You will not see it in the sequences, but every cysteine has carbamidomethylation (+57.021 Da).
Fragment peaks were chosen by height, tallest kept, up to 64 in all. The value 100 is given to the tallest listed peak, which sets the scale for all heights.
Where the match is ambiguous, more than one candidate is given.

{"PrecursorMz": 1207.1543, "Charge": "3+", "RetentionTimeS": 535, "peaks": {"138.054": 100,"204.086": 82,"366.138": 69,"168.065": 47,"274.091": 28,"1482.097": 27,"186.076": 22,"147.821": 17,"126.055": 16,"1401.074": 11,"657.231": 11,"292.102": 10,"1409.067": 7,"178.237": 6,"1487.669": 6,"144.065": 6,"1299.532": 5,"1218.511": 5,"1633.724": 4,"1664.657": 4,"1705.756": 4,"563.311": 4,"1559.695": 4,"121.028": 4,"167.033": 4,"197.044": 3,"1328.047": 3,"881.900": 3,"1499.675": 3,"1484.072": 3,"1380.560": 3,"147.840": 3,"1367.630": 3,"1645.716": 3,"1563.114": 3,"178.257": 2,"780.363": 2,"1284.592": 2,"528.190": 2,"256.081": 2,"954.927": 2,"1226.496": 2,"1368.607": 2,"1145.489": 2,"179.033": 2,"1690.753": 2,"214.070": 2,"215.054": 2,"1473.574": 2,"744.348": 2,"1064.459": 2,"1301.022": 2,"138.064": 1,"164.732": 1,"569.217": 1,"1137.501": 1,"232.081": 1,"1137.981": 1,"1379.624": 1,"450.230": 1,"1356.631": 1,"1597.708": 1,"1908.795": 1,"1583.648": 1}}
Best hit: YKNNSDISSTR plus an N-glycan near 2335 Da; its composition is open
How sure: highly likely
Observed mass: 3618.441 Da
Fragment annotation: 450.230 y4, 563.311 y5, 138.054 oxonium HexNAc fragment, 144.065 oxonium HexNAc fragment, 168.065 oxonium HexNAc-2H2O, 186.076 oxonium HexNAc-H2O, 204.086 oxonium HexNAc, 274.091 oxonium NeuAc-H2O, 292.102 oxonium NeuAc, 366.138 oxonium HexHexNAc, 528.190 oxonium Hex2HexNAc, 657.231 oxonium HexHexNAcNeuAc, 744.348 Y1++, 1284.592 Y0, 1487.669 Y1, 1633.724 Y1+Fuc, 1690.753 Y2

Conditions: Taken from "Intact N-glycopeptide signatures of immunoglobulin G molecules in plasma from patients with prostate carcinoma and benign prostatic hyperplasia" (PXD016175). Source organism: Homo sapiens. Sample details: material: blood plasma, purified IgG; clinical group: prostate carcinoma; extract: HILIC N-glycopeptide enrichment. Cleavage enzyme: trypsin. The fragmentation method was HCD, and the measurements were made on Orbitrap Fusion Lumos.